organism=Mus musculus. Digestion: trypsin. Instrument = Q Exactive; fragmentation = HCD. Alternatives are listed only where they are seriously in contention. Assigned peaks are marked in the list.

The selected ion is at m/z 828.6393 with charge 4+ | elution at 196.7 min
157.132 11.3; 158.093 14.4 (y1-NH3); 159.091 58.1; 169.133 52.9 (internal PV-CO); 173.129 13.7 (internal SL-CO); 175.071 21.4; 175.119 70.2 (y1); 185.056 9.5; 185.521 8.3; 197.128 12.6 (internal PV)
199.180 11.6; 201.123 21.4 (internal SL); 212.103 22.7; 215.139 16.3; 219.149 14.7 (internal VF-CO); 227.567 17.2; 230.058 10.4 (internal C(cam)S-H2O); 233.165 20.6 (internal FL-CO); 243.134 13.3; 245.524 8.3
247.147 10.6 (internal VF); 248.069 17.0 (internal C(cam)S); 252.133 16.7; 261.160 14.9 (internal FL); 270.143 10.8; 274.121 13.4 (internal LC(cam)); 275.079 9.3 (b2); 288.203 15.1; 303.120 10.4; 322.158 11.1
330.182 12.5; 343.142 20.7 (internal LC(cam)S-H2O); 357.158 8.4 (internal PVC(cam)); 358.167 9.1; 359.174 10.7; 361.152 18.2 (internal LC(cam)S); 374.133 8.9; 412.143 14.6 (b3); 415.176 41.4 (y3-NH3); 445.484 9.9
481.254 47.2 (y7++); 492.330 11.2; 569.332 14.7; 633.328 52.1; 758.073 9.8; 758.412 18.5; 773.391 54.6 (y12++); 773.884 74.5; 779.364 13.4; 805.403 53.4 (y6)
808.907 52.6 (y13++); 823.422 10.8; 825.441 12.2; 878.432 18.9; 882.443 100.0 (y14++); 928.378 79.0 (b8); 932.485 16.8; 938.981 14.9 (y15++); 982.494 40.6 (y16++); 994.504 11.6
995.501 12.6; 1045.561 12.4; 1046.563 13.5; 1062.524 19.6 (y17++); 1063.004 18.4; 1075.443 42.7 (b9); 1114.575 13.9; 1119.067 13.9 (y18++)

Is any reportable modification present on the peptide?
Yes, report carbamidomethylation on C2, carbamidomethylation on C11, carbamidomethylation on C18 and carbamidomethylation on C26.

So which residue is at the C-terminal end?
Arginine (R)

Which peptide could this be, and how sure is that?
1) NC(cam)HMGTQVFLC(cam)SLFAPVC(cam)LDRPIYPC(cam)R: very high, 99%

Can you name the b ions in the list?
b2, b3, b8 and b9.

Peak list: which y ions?
y1, y6, y7, y12, y13, y14, y15, y16, y17 and y18.

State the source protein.
Secreted frizzled-related protein 1 (Sfrp1, Q8C4U3), residues 104 to 130.

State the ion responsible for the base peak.
Peak m/z 882.443 -> y14++: the last 14 residues (FAPVCLDRPIYPCR), charge 2+.